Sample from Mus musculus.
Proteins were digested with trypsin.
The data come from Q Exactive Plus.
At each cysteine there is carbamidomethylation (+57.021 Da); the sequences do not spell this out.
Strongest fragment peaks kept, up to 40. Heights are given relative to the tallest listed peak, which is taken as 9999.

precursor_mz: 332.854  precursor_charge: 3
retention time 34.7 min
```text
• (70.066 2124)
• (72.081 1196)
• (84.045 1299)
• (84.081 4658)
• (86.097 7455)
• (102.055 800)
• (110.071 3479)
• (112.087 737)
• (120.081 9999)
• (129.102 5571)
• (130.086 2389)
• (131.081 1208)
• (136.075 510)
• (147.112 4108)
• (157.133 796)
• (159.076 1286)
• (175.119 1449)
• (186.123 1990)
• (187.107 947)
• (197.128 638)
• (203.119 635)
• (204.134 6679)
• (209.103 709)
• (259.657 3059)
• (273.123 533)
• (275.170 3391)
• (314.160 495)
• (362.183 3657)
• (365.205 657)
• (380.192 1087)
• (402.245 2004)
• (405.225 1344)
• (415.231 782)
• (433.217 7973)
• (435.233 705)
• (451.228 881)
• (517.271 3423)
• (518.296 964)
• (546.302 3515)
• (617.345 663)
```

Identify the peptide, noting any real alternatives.
EIHALASAGK, probability 99%

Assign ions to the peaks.
84.045  immonium E-H2O
84.081  immonium K-NH3
86.097  immonium L/I
102.055  a1
110.071  immonium H
129.102  y1-H2O
130.086  y1-NH3
131.081  AS-CO internal
147.112  y1
159.076  AS internal
186.123  y2-H2O
187.107  y2-NH3
204.134  y2
209.103  HA internal
275.170  y3
362.183  b3-H2O
380.192  b3
415.231  y5-H2O
433.217  b4-H2O
451.228  b4
546.302  b5-H2O
617.345  b6-H2O